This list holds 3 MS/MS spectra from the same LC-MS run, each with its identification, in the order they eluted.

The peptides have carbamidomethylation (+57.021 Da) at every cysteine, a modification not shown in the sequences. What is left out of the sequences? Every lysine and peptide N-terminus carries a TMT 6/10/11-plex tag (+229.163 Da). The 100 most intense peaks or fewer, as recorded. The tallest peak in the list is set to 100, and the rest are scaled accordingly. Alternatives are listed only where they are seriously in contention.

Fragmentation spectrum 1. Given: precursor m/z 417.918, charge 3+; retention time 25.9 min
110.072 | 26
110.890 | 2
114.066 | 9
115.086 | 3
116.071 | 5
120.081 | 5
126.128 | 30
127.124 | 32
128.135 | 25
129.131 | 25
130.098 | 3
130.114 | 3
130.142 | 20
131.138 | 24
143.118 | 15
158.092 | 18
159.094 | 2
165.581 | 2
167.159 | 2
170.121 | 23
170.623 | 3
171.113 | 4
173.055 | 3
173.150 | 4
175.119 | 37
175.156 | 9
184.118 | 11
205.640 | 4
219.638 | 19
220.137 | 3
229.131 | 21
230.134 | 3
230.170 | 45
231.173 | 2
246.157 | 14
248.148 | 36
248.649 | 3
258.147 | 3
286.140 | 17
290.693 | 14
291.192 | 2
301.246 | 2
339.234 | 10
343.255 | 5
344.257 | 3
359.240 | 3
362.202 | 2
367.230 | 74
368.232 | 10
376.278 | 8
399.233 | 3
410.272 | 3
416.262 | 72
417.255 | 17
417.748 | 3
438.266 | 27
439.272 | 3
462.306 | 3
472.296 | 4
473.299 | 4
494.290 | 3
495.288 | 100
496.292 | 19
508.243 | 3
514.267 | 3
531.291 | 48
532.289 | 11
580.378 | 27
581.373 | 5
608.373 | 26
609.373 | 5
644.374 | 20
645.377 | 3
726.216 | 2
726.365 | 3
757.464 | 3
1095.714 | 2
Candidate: HAGLLDGLAR (confidence 0.99)
Modified residues: only the fixed ones | Molecular formula: C52[13C]4H95N16[15N]O15 | Calculated mass: 1250.7298 Da | Intensity explained: 84% | Protein match: Scavenger receptor class A member 5 (SCARA5, Q6ZMJ2) | Residues whose order the peaks leave open: none
Explained peaks: imm H 110.072 | tag reporter 126.128 | tag reporter 127.124 | tag reporter 128.135 | tag reporter 129.131 | tag reporter 130.142 | tag reporter 131.138 | GL-CO internal 143.118 | y1-NH3 158.092 | GL internal 171.113 | DG internal 173.055 | y1 175.119 | b1^2+ 184.118 | b2^2+ 219.638 | b2^2+ isotope 220.137 | y2-NH3 229.131 | y2-NH3 isotope 230.134 | cleaved tag 230.170 | cleaved tag isotope 231.173 | y2 246.157 | b3^2+ 248.148 | b3^2+ isotope 248.649 | LDG internal 286.140 | a1 339.234 | y3 359.240 | b1 367.230 | b1 isotope 368.232 | y4-NH3 399.233 | a2 410.272 | y4 416.262 | b2 438.266 | b2 isotope 439.272 | b3 495.288 | b3 isotope 496.292 | y5-NH3 514.267 | y5 531.291 | y5 isotope 532.289 | a4 580.378 | b4 608.373 | b4 isotope 609.373 | y6 644.374 | y6 isotope 645.377 | y7 757.464

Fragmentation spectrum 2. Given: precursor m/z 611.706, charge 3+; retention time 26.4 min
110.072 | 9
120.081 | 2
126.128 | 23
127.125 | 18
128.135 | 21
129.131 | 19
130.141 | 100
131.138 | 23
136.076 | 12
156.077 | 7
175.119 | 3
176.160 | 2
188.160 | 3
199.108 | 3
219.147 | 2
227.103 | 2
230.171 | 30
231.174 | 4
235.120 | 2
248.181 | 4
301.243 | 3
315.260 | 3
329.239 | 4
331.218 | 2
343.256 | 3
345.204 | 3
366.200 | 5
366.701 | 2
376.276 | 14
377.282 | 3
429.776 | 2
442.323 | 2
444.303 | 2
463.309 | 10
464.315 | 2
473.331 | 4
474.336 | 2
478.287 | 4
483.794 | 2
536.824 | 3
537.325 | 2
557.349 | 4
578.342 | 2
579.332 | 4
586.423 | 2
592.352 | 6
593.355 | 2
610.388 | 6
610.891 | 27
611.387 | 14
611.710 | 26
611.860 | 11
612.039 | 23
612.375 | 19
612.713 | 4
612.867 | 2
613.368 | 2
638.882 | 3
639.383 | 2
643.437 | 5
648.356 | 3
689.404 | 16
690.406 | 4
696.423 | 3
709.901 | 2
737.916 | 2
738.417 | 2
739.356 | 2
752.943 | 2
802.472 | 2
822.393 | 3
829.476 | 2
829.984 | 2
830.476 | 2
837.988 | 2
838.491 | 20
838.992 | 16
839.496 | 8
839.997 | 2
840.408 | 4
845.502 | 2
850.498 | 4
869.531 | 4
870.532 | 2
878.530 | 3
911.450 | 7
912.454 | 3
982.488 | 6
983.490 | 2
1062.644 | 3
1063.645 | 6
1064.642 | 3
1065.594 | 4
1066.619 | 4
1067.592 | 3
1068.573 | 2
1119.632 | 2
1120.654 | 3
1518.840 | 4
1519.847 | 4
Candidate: VLDRPGPPEGPLK (confidence 0.98)
Modified residues: only the fixed ones | Molecular formula: C78[13C]8H143N19[15N]2O22 | Calculated mass: 1832.0926 Da | Intensity explained: 53% | Protein match: Titin (TTN, Q8WZ42) | Residues whose order the peaks leave open: P5-G6, P8-E9, P11-L12
Explained peaks: tag reporter 126.128 | tag reporter 127.125 | tag reporter 128.135 | tag reporter 129.131 | tag reporter 130.141 | tag reporter 131.138 | cleaved tag 230.171 | cleaved tag isotope 231.174 | a1 301.243 | b1 329.239 | y1 376.276 | y1 isotope 377.282 | b2 442.323 | y7^2+ 483.794 | b3 557.349 | y3 586.423 | p^3+ 611.710 | p^3+ isotope 612.039 | p^3+ 2nd isotope 612.375 | p^3+ 3rd isotope 612.713 | y10^2+ 638.882 | y10^2+ isotope 639.383 | y4 643.437 | b4-NH3 696.423 | y12^2+ 752.943 | b6-NH3 850.498 | y6 869.531 | y6 isotope 870.532 | y9 1120.654
Apparently also in the isolation window: TFTCTAAYPESK (3+), giving y2 463.309 | b2 478.287 | b3 579.332 | y3 592.352 | y4 689.404 | b5 840.408 | b6 911.450 | b7 982.488

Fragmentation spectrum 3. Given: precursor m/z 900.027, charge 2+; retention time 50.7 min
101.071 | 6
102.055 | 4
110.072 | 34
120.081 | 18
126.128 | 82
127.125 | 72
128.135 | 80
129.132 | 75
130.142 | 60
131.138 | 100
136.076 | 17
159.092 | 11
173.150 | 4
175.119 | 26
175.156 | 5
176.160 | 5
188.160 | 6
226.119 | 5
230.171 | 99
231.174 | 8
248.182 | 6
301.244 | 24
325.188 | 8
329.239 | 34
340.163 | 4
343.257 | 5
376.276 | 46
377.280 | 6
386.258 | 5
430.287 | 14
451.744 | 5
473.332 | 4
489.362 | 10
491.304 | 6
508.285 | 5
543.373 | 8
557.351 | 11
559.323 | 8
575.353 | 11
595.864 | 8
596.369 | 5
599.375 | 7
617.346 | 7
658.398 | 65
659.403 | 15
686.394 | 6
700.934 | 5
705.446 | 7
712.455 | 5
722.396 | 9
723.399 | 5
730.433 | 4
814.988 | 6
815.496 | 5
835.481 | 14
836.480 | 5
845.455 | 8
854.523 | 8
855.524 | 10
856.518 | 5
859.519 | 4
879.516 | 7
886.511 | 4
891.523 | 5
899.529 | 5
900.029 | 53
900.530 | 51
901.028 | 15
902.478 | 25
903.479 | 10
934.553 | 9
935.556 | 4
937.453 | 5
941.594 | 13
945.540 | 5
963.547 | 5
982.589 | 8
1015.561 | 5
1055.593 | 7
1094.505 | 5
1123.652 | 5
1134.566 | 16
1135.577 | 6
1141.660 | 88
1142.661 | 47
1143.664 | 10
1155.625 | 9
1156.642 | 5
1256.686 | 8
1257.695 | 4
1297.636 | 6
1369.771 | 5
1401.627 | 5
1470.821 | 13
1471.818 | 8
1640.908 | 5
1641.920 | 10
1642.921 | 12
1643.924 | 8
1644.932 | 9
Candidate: VTLDPVQLESSLLR (confidence 0.99)
Modified residues: only the fixed ones | Molecular formula: C77[13C]4H140N19[15N]O25 | Calculated mass: 1798.0403 Da | Intensity explained: 67% | Protein match: Microtubule-actin cross-linking factor 1, isoforms 1/2/3/4/5 (MACF1, Q9UPN3) | Residues whose order the peaks leave open: P5-V6, Q7-E9, S10-L13
Explained peaks: imm Q 101.071 | imm E 102.055 | tag reporter 126.128 | tag reporter 127.125 | tag reporter 128.135 | tag reporter 129.132 | tag reporter 130.142 | tag reporter 131.138 | y1 175.119 | cleaved tag 230.171 | cleaved tag isotope 231.174 | a1 301.244 | PVQ internal 325.188 | b1 329.239 | b2 430.287 | b3 543.373 | y5 575.353 | b4 658.398 | b4 isotope 659.403 | b6 854.523 | p-NH3^2+ 891.523 | p^2+ 900.029 | p^2+ isotope 900.530 | p^2+ 2nd isotope 901.028 | y8 945.540 | y10-H2O 1123.652 | y10 1141.660 | y10 isotope 1142.661 | y10 2nd isotope 1143.664 | y11 1256.686 | y11 isotope 1257.695 | y12 1369.771 | y13 1470.821 | y13 isotope 1471.818

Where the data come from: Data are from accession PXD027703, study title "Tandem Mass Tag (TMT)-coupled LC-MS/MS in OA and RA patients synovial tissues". This one is from Homo sapiens. Quantitative proteomics comparing synovial tissue from rheumatoid arthritis and osteoarthritis patients undergoing joint replacement. Patient samples were pooled into three groups per disease, TMT-labelled, combined into one multiplex and fractionated by high pH reversed phase; each run is one fraction of the mixed sample. The sample: run type: fraction series; material: synovial tissue; mixed groups: rheumatoid arthritis pools and osteoarthritis pools; extract: high pH reversed-phase peptide fraction. Digestion enzyme: trypsin. Tandem mass spectra were obtained on Q Exactive by means of HCD fragmentation.